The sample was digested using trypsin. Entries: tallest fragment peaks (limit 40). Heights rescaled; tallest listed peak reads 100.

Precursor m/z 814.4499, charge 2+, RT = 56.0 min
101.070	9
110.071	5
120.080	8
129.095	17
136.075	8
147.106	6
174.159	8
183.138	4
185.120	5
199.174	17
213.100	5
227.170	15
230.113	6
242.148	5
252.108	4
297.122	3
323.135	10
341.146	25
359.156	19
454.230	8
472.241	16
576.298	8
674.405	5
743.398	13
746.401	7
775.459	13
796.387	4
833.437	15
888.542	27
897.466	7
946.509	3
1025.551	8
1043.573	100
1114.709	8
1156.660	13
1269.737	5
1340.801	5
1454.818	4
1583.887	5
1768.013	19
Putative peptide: ETQLLPISGLSLNDK
Probability correct: 0.99
Formula: C71H122N18O25
Precursor mass error: +1.5 ppm
Intensity explained: 53%
Bonds covered: 7 of 14
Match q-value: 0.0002
Observed mass: 1626.885 Da
Fragment matches:
m/z 1043.573: y10
m/z 341.146: b3-H2O
m/z 359.156: b3
m/z 472.241: b4
m/z 833.437: y8
m/z 1156.660: y11
m/z 101.070: imm Q
m/z 454.230: b4-H2O
m/z 576.298: y5
m/z 1025.551: y10-H2O
m/z 746.401: y7
m/z 230.113: internal-TQ
m/z 1269.737: y12
m/z 242.148: internal-QL
m/z 946.509: y9